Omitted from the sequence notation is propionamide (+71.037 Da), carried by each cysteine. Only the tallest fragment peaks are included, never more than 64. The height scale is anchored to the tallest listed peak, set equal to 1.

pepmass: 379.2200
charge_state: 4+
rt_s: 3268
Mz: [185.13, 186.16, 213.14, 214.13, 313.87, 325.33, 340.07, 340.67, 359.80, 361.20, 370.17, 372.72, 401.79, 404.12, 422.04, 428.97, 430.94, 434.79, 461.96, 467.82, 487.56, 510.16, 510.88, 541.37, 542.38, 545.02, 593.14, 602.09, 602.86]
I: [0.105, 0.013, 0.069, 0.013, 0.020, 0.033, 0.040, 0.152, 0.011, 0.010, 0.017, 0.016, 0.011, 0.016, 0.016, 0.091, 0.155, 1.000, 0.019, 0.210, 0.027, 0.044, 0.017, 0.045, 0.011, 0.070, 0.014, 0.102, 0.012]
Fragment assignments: 430.94 y7^2, 487.56 y8^2 +I, 325.33 y8^3, 545.02 y9^2 +D, 602.09 y10^2 +N, 434.79 y11^3 +V, 467.82 y12^3 +V, 213.14 b2 +LV, 541.37 b5 +VND, 185.13 a2, 542.38 b5 isotope
Hits:
1. LVVNDINKVDKEK 99%
Formula: C66H116N18O22; Mass error: -0.2 ppm; Explained intensity: 77%; Backbone bonds with an ion: 6 of 12; Organism: Clostridioides difficile; Precursor neutral mass: 1512.851 Da; Order not shown by the fragments: N7-K13

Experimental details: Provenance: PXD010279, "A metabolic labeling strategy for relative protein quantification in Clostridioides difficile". The sample comes from Clostridioides difficile 630. Conditions of this sample: strain: 630Δerm; material: cells; extract: cytosolic protein fraction; medium: brain heart infusion (BHI) complex medium; time: late exponential phase; internal standard: 15N-labelled cells grown on 15N-CDCM. Peptides were generated by digestion with trypsin. MS instrument: LTQ Orbitrap Velos | fragmentation: CID. The fragment scans are low resolution (about ±0.5 m/z).